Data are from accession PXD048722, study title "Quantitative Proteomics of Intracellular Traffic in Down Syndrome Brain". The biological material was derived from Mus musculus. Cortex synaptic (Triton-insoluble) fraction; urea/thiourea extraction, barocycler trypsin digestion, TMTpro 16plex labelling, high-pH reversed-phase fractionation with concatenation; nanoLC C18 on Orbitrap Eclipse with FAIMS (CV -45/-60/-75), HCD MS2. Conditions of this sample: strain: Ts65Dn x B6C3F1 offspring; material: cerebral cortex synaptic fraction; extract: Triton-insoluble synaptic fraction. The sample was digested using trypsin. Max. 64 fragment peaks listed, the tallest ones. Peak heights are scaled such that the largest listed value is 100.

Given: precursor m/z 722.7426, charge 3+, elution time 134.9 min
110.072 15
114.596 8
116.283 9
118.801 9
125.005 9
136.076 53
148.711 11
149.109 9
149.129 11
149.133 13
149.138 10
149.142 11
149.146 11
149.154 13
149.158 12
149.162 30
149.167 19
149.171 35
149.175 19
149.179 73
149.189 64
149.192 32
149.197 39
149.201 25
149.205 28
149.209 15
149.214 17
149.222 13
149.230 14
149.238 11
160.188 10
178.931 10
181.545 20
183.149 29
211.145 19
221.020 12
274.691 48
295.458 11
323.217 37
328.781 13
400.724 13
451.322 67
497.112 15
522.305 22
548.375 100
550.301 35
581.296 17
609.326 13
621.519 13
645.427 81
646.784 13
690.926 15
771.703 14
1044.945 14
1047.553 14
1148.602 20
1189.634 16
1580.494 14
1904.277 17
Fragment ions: 548.375 y2; 645.427 y3; 451.322 y1; 136.076 imm Y; 274.691 y2^2; 323.217 y3^2; 550.301 b5; 522.305 a5; 1148.602 b11; 110.072 imm H; 1047.553 b10
First choice: IGELHPSLAETPLYPPK(+304.21) - strong
Elemental formula: C95[13C]7H161N21[15N]2O28
Theoretical neutral mass: 2165.2057 Da
Precursor error: +0.1 ppm
Backbone bonds with an ion: 6 of 16
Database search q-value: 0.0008
Protein match: Leucine-rich repeat-containing protein 7 (Lrrc7, Q80TE7)
Protein positions: 639-655
Order not shown by the fragments: I1-H5, P6-E10, P12-Y14